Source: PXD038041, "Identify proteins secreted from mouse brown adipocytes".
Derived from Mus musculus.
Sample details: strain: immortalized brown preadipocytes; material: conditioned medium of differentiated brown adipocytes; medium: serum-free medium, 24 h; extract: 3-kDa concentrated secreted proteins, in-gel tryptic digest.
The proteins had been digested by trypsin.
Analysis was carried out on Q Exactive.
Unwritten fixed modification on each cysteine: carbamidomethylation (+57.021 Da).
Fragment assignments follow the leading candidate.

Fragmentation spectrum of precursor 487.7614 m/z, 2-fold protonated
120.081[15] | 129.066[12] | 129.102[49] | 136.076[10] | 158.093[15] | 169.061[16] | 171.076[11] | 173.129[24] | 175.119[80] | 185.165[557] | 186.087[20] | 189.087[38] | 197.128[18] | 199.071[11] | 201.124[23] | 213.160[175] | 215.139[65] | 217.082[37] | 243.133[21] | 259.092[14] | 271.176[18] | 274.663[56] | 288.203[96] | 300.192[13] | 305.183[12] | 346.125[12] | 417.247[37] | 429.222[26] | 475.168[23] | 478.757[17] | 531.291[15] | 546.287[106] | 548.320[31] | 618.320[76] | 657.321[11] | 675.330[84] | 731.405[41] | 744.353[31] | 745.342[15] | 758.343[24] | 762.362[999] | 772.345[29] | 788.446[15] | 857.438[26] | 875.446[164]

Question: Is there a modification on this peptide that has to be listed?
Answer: No, none.

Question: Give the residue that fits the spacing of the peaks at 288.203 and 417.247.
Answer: The residue mass of glutamate (E) is 129.043, which matches the gap of 129.044.

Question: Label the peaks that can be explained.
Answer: 175.119 (y1), 288.203 (y2), 417.247 (y3), 546.287 (y4), 675.330 (y5), 762.362 (y6), 875.446 (y7), 213.160 (b2), 300.192 (b3), 158.093 (y1-NH3), 271.176 (y2-NH3), 657.321 (y5-H2O), 744.353 (y6-H2O), 745.342 (y6-NH3), 857.438 (y7-H2O), 429.222 (y7-H2O++), 185.165 (a2), 478.757 (precursor-H2O++), 173.129 (int. LS-CO), 189.087 (int. SE-CO), 199.071 (int. SE-H2O), 201.124 (int. LS), 215.139 (int. EI-CO), 217.082 (int. SE), 243.133 (int. EI), 259.092 (int. EE), 346.125 (int. SEE), 475.168 (int. SEEE)

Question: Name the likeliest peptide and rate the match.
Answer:
* VLSEEEIR	confident, 99%